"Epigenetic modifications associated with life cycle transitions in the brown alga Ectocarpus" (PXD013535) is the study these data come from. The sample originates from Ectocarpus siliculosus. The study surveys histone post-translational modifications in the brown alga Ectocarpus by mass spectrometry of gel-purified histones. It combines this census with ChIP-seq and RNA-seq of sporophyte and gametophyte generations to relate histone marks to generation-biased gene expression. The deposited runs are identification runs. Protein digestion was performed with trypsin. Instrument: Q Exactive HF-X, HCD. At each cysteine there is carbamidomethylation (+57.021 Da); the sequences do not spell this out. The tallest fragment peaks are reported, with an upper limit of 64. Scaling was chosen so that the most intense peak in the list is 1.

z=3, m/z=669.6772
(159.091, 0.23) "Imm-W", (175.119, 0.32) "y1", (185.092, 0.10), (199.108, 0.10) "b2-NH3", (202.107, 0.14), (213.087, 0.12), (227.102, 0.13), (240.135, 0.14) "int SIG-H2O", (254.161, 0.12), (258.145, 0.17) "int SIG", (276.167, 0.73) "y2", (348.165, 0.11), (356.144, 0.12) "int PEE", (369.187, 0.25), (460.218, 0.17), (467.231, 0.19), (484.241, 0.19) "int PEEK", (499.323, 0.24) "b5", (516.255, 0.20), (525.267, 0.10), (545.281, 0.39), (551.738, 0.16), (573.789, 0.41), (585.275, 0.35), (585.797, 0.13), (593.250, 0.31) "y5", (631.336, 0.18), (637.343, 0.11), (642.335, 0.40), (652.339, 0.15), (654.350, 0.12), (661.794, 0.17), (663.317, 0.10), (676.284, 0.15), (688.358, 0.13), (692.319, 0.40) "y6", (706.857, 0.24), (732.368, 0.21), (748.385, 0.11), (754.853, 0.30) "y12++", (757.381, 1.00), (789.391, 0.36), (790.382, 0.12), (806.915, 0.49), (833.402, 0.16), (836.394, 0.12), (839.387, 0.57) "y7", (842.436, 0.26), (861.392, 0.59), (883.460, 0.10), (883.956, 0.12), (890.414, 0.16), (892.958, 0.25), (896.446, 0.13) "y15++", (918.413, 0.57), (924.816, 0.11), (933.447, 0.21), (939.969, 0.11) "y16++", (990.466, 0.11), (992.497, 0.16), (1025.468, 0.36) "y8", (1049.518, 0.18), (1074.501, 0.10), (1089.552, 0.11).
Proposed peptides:
1) KSIGLPEEKWFVSDDTR (0.99)
Modifications: none; Formula: C90H139N23O29; Monoisotopic mass: 2006.0109 Da; Precursor error: -0.6 ppm; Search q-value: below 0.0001; Protein: transketolase (Esi_0002_0327, D7FQF5); Protein's organism: Ectocarpus siliculosus; Measured neutral mass: 2006.010 Da